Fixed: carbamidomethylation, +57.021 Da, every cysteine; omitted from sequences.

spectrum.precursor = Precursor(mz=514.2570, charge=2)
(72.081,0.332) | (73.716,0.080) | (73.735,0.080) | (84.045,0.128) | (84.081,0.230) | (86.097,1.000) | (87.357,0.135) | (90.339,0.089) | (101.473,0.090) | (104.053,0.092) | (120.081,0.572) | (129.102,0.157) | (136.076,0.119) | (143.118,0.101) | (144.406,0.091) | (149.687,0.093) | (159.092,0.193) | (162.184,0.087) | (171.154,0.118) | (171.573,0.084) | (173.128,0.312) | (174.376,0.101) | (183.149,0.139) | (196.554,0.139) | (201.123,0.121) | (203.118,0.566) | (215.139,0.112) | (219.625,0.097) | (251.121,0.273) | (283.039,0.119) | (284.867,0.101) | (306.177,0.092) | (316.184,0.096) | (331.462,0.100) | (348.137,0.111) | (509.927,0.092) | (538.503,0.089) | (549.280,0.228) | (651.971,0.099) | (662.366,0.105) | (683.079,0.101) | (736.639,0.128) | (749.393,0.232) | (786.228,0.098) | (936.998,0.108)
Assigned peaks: y(4) 549.280, y(5) 662.366, y(6) 749.393, b(3)-H2O 348.137, a(2) 251.121, imm. L/I 86.097, imm. M 104.053, imm. F 120.081
ID: FMSILCTR [probable]
PTMs: only the fixed ones
Precursor error: +0.4 ppm
Share of listed intensity explained: 34%
Bonds covered: 3 of 7
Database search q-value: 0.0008
Taxon: Sparus aurata
Neutral mass: 1026.499 Da
Residues the ladder does not order: F1-M2, L5-R8

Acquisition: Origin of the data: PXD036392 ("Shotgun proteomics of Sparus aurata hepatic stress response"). The sample derives from Sparus aurata. The sample: material: liver; trial: net handling; time: 45 days. The digestion used trypsin. The instrument in this experiment was Q Exactive.